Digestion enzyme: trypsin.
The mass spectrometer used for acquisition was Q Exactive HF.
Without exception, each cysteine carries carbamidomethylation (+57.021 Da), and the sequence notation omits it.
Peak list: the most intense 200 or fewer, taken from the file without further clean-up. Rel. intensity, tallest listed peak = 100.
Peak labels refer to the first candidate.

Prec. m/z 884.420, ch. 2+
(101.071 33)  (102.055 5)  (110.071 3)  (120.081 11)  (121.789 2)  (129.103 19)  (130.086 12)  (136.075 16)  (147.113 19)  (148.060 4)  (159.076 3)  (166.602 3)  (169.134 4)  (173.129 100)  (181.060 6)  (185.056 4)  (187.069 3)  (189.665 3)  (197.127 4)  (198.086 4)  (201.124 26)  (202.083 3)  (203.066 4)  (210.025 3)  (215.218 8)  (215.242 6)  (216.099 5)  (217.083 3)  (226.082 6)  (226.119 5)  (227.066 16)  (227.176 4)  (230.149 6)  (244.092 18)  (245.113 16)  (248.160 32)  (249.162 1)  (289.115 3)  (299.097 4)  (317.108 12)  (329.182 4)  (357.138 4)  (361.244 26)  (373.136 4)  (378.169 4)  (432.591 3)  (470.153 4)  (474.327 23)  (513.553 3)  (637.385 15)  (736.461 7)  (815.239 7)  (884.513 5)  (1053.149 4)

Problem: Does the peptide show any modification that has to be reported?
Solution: None to report.

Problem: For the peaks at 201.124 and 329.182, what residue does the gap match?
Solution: The residue mass of glutamine (Q) is 128.059, which matches the gap of 128.058.

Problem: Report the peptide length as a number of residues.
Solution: Its length is 15 residues.

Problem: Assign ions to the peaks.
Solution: 147.11 -> y1 +K, 248.16 -> y2 +T, 361.24 -> y3 +L, 474.33 -> y4 +I, 736.46 -> y6 +VY, 201.12 -> b2 +SL, 329.18 -> b3 +Q, 129.10 -> y1-H2O, 130.09 -> y1-NH3, 230.15 -> y2-H2O, 173.13 -> a2, 216.10 -> int. QD-CO, 227.18 -> int. IL, 244.09 -> int. QD, 373.14 -> int. QDE, 378.17 -> int. DVY, 101.07 -> Q immonium, 102.06 -> E immonium, 136.08 -> Y immonium, 249.16 -> y2 M+1

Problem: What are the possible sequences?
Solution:
1. SLQDEDDNDVYILTK (almost certain)